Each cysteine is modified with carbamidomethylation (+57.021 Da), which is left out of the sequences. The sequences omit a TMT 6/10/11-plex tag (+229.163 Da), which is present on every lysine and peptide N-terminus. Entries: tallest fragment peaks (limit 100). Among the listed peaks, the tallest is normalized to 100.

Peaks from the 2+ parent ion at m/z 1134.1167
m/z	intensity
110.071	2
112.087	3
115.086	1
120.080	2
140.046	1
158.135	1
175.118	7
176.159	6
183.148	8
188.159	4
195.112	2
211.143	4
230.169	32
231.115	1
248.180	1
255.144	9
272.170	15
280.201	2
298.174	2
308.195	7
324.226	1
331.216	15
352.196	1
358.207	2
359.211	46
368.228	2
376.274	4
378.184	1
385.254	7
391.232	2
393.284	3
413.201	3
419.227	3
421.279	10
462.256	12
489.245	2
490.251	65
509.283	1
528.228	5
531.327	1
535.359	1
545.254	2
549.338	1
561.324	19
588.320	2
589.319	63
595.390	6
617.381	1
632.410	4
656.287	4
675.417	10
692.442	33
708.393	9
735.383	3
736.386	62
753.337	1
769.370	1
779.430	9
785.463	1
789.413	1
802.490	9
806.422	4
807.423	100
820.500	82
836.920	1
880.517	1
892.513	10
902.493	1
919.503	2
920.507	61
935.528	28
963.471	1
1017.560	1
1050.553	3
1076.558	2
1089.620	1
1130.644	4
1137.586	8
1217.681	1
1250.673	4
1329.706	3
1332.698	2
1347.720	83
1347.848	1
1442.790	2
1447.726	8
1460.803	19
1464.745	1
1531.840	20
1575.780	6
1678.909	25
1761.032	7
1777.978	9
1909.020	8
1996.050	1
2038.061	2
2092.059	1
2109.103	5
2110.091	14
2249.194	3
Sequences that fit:
* EMVFALPISDDQPPILPR, probability 99%
Share of listed intensity explained: 90%
Backbone bonds with an ion: 16 of 17
Assignments:
ion	m/z
immonium R-NH3	112.09
immonium F	120.08
y1	175.12
internal LP-CO	183.15
internal PP	195.11
internal LP	211.14
intact tag	230.17
internal MV	231.12
y2-NH3	255.14
y2	272.17
internal PIS	298.17
internal PPI	308.20
internal LPI	324.23
a1	331.22
b1	359.21
y3-NH3	368.23
internal MVF	378.18
y3	385.25
internal PISD	413.20
internal PPIL	421.28
a2	462.26
b2	490.25
internal PISDD	528.23
a3	561.32
b3	589.32
y5	595.39
internal PISDDQ	656.29
y6-NH3	675.42
y6	692.44
a4	708.39
b4	736.39
a5	779.43
b5-H2O	789.41
b5	807.42
y7	820.50
a6	892.51
b6-H2O	902.49
b6	920.51
y8	935.53
b7	1017.56
y9	1050.55
b8	1130.64
y10	1137.59
b9	1217.68
y11	1250.67
y12-H2O	1329.71
b10	1332.70
y12	1347.72
y13-H2O	1442.79
b11	1447.73
y13	1460.80
y14	1531.84
b12	1575.78
y15	1678.91
y16	1777.98
y17	1909.02
b16	1996.05

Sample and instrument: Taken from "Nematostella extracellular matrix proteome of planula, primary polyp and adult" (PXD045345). The analysed material came from Nematostella vectensis. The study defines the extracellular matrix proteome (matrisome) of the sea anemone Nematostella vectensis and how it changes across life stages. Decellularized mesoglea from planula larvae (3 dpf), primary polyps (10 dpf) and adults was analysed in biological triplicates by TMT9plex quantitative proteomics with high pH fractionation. Sample conditions: material: decellularized mesoglea (extracellular matrix). Protein cleavage by trypsin. The mass spectrometer used for acquisition was Q Exactive.